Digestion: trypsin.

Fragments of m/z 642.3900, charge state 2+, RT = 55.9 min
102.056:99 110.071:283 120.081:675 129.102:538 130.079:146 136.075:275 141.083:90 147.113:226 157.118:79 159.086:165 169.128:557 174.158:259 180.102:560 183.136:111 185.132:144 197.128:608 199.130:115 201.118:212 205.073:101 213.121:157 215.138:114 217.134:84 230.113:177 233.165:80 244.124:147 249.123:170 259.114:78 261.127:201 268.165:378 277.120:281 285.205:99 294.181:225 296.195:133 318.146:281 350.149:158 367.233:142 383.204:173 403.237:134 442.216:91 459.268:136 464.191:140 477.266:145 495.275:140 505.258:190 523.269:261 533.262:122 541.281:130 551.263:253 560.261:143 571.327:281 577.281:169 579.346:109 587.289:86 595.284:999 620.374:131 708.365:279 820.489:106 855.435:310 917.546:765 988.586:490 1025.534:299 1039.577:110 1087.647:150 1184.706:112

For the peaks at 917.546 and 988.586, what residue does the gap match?
Gap: 71.040 | Match: alanine (A) | Residue mass: 71.037

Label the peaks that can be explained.
y1 +K 147.113
y5 620.374
y7 +SI 820.489
y8 +P 917.546
y8++ 459.268
y9 +A 988.586
y10 +V 1087.647
y11 +P 1184.706
b2 +VP 197.128
b3 +V 296.195
b4 +A 367.233
y1-H2O 129.102
internal PVA 268.165
Imm-F 120.081

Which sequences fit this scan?
VPVAPSIVNFIK
Posterior probability: 0.98

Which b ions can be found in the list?
b2, b3 and b4.